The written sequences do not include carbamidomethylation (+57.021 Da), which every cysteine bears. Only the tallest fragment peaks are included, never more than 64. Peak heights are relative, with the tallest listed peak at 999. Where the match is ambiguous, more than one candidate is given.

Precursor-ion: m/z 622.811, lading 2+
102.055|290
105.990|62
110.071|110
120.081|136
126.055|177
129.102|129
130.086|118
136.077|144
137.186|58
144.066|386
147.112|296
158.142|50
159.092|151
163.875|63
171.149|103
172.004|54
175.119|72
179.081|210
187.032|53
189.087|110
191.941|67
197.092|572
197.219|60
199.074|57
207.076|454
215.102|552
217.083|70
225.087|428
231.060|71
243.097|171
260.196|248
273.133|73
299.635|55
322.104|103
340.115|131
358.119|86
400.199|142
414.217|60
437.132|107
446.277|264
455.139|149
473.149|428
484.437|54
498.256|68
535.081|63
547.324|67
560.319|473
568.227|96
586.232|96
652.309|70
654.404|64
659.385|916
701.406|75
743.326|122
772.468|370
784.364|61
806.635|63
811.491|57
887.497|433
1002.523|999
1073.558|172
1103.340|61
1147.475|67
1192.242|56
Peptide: (ac)-EADDIVNWLK (confidence 99%)
Calculated mass: 1243.6085 Da | Protein: Protein disulfide-isomerase (P4HB, P07237) | Stretches of unproven order: none
Marked peaks: 102.055 = E immonium; 129.102 = y1-H2O; 130.086 = y1-NH3; 144.066 = a1; 147.112 = y1; 159.092 = W immonium; 215.102 = a2; 225.087 = b2-H2O; 231.060 = internal-DD; 243.097 = b2; 260.196 = y2; 340.115 = b3-H2O; 400.199 = internal-VNW; 446.277 = y3; 455.139 = b4-H2O; 473.149 = b4; 560.319 = y4; 568.227 = b5-H2O; 586.232 = b5; 659.385 = y5; 772.468 = y6; 887.497 = y7; 1002.523 = y8; 1073.558 = y9

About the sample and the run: The sample analysed here came from Homo sapiens. Cleaved with trypsin. Precursor fragmentation: HCD.